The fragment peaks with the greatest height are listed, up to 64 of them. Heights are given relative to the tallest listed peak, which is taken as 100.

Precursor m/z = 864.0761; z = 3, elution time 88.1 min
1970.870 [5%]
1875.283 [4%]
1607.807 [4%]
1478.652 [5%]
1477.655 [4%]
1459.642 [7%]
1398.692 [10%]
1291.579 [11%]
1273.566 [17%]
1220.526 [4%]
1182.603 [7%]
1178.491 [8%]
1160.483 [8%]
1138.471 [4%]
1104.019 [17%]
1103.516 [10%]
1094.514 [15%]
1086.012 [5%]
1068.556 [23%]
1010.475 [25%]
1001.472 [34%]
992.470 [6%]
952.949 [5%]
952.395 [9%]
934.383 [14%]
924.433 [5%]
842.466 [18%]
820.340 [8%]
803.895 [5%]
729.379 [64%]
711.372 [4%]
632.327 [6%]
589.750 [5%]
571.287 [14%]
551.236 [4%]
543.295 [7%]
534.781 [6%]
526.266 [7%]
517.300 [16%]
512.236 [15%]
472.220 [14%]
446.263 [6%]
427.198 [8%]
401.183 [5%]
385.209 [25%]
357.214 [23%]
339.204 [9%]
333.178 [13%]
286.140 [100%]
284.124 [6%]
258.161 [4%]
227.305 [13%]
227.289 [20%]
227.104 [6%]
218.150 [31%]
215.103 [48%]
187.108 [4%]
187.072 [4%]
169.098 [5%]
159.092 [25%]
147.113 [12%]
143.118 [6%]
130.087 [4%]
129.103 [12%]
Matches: {"VDAVWP(+15.99)GWGHASENPELPDALDAK": "toss-up", "VDAVWPGW(+15.99)GHASENPELPDALDAK": "long shot"}
Same sequence; the site is what is uncertain.
Measured neutral mass: 2589.206 Da
Fragment ions (best match):
147.113: y1
218.150: y2
333.178: y3
446.263: y4
517.300: y5
632.327: y6
729.379: y7
842.466: y8
1068.556: y10
534.781: y10²⁺
1182.603: y11
1398.692: y13
803.895: y15²⁺
1010.475: y19²⁺
1103.516: y20²⁺
215.103: b2
286.140: b3
385.209: b4
571.287: b5
129.103: y1-H2O
130.087: y1-NH3
711.372: y7-H2O
526.266: y10-NH3²⁺
1001.472: y19-H2O²⁺
1094.514: y20-H2O²⁺
187.108: a2
357.214: a4
543.295: a5
187.072: int. DA
227.104: int. PE
284.124: int. PDA
472.220: int. DAVW
512.236: int. PDALD
551.236: int. P(+15.99)GWGH
159.092: imm W
1104.019: y20²⁺ iso1

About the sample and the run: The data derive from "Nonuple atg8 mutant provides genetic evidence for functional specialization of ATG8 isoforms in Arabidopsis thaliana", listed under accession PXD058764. This sample is of Arabidopsis thaliana origin. The sample: strain: Col-0; material: seedlings, 7-day-old; extract: streptavidin pull-down of biotinylated proteins, on-bead trypsin digest. Proteins were cut into peptides with trypsin. Instrument used: Orbitrap Exploris 480. Fragmentation used: HCD.